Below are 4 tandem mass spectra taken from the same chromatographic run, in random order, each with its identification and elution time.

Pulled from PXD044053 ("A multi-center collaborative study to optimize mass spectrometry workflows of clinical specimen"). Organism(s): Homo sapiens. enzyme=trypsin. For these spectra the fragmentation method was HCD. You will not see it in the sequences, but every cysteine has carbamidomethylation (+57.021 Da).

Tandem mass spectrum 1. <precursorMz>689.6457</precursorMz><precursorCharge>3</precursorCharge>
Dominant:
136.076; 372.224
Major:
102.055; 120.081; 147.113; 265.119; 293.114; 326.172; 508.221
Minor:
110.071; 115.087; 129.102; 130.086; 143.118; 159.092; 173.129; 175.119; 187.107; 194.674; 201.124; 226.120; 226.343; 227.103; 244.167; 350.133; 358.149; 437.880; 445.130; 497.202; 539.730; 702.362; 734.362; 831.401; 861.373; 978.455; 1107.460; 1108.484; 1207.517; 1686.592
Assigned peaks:
102.055  immonium E
129.102  y1-H2O
130.086  y1-NH3
136.076  immonium Y
147.113  y1
159.092  immonium W
226.120  PQ internal
227.103  PE internal
265.119  a2
293.114  b2
326.172  PEV internal
350.133  b3
372.224  y3
702.362  y6
831.401  y7
861.373  b7
978.455  y8
1107.460  y9
Proposed peptide: YEGWPEVVEM(+15.99)EGCIPQK, 0.99
Eluted at 80.0 min

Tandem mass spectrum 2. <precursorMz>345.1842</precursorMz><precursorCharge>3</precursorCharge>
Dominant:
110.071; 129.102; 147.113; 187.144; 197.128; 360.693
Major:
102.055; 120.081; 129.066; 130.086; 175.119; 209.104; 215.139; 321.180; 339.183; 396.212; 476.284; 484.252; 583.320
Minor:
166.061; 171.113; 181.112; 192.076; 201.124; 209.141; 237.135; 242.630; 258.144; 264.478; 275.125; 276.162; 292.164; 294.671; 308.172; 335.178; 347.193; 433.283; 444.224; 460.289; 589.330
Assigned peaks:
102.055  a1
110.071  immonium H
129.102  y1-H2O
130.086  y1-NH3
147.113  y1
209.104  AH internal
209.141  HV-CO internal
215.139  a2
237.135  HV internal
242.630  y4(2+)
258.144  y2-H2O
264.478  y7(3+)
292.164  y5(2+)
308.172  AHV internal
335.178  b6-H2O(2+)
339.183  prec-H2O(3+)
347.193  y3
360.693  y6(2+)
396.212  y7(2+)
444.224  b8(2+)
484.252  y4
583.320  y5
Proposed peptide: EIAHVHAEK, 0.99
Eluted at 9.8 min

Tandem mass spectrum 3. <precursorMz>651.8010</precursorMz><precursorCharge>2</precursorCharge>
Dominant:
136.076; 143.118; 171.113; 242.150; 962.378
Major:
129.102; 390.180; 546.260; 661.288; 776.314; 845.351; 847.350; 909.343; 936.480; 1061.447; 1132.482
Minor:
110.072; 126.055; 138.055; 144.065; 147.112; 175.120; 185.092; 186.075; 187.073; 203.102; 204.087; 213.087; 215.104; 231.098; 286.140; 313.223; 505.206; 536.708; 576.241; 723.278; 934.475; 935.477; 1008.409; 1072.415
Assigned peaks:
143.118  a2
171.113  b2
175.120  y1
187.073  DA internal
215.104  VD internal
242.150  b3
286.140  AVD internal
546.260  y5
661.288  y6
776.314  y7
847.350  y8
962.378  y9
1061.447  y10
1132.482  y11
Proposed peptide: VAAVDADDGENAR, 0.99
Eluted at 20.6 min

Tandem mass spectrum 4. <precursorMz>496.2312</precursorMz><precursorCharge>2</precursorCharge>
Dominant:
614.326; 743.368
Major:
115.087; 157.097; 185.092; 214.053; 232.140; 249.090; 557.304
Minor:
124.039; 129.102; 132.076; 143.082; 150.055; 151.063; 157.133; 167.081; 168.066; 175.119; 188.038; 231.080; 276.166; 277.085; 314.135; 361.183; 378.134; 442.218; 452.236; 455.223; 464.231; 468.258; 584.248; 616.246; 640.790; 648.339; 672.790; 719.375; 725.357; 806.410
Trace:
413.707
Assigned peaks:
175.119  y1
185.092  b2-CH4SO
231.080  b2-H2O
232.140  y2
249.090  b2
277.085  M(+15.99)E internal
314.135  b3-CH4SO
361.183  y3
378.134  b3
464.231  prec-CH4SO(2+)
557.304  y5
614.326  y6
725.357  y7-H2O
743.368  y7
Proposed peptide: TM(+15.99)EGPVEGR, 0.99
Eluted at 14.3 min